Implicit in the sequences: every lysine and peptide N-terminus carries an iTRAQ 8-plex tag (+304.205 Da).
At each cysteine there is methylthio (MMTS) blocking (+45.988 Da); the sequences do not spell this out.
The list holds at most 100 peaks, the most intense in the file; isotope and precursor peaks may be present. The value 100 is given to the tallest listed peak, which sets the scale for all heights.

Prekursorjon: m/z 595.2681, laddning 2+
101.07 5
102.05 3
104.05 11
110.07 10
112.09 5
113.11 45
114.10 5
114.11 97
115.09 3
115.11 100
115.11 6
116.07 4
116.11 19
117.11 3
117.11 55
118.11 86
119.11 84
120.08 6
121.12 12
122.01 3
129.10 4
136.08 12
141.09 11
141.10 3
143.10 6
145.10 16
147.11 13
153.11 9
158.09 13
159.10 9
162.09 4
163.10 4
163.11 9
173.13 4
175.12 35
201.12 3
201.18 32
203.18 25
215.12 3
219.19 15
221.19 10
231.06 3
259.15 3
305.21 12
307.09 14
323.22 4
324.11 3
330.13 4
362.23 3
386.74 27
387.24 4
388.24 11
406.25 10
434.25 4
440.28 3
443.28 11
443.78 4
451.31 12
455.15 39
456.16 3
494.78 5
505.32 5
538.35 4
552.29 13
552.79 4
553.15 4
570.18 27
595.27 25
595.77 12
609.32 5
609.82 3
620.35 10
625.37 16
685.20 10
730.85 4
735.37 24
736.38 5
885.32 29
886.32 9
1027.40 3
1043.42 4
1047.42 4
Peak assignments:
175.12: y1 +R
324.11: y2 +C
455.15: y3 +M
570.18: y4 +D
685.20: y5 +D
406.25: b1 +T
505.32: b2 +V
620.35: b3 +D
735.37: b4 +D
158.09: y1-NH3
307.09: y2-NH3
553.15: y4-NH3
595.27: prec²⁺
330.13: internal-VDD
104.05: Imm-M
112.09: Imm-R-NH3
113.11: reporter
114.10: reporter
114.11: reporter
115.11: reporter
115.11: reporter
116.11: reporter
117.11: reporter
117.11: reporter
118.11: reporter
119.11: reporter
121.12: reporter
456.16: y3 iso1
595.77: prec²⁺ iso1
736.38: b4 iso1
Call: TVDDMCR
Confidence: 99%
Alternative assignments: none
Calculated mass: 1188.5244 Da | Error: -2.3 ppm | Backbone bonds with an ion: 6 of 6 | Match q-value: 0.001 | Protein match: Heat shock protein beta-1 (HSPB1, A0A0V1G239) | Protein's organism: Trichinella pseudospiralis | Observed mass: 1188.522 Da | Residues the ladder does not order: none

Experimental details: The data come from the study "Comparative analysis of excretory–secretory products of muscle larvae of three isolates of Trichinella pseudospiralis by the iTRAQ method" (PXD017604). The specimen is from Trichinella pseudospiralis. The sample: material: excretory-secretory products of muscle larvae; time: muscle larva stage; isolates mixed: USA, Australia, Russia (2 channels each). Proteins were proteolysed with trypsin. Instrument used: Q Exactive.